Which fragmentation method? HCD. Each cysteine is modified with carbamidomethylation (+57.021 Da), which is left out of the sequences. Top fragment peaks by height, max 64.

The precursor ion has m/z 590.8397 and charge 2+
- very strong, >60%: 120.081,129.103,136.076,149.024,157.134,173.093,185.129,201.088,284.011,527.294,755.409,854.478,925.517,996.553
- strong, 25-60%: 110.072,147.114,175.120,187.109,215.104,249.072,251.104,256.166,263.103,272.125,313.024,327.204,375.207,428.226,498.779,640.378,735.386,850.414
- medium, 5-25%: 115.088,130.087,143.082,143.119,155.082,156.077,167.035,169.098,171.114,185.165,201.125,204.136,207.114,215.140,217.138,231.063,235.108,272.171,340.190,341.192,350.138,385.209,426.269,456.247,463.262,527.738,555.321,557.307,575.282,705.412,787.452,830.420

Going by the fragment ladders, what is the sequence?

The precursor at m/z 590.8397, charge 2+, has a neutral mass of 1179.665 Da.

Here is the y series, read from the C-terminus and starting from water plus a proton (19.018):
y1 147.114: +128.096 = K
y2 204.136: +57.022 = G
y3 341.192: +137.056 = H
y4 428.226: +87.034 = S
y5 527.294: +99.068 = V
y6 640.378: +113.084 = L/I
y7 755.409: +115.031 = D
y8 854.478: +99.069 = V
y9 925.517: +71.039 = A
y10 996.553: +71.036 = A
Interval from the last y ion to the full peptide (MH+): 184.12 = a gap that could be A + L/I

b ladder, read from the N-terminal end, beginning with a proton (1.007):
b2 185.129: +184.122 = a gap that could be A + L/I
b3 256.166: +71.037 = A
b4 327.204: +71.038 = A
b5 426.269: +99.065 = V

From these steps alone: <gap 184.122>AAVDLVSHGK. Any L could be I.

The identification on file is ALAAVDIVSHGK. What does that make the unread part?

Gap 184.122 -> AL (184.121)
Calculated mass 1179.661 Da; observed 1179.665 Da.

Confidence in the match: almost certain, 99%
Peak identities: 110.072 = imm(H), 115.088 = internal AA-CO, 129.103 = y1-H2O, 130.087 = y1-NH3, 143.082 = internal AA, 143.119 = internal AV-CO, 147.114 = y1, 157.134 = a2, 171.114 = internal AV, 185.129 = b2, 187.109 = y2-NH3, 204.136 = y2, 215.104 = internal VD, 256.166 = b3, 327.204 = b4, 341.192 = y3, 426.269 = b5, 428.226 = y4, 463.262 = y9(2+), 498.779 = y10(2+), 527.294 = y5, 555.321 = y11(2+), 640.378 = y6, 755.409 = y7, 854.478 = y8, 925.517 = y9, 996.553 = y10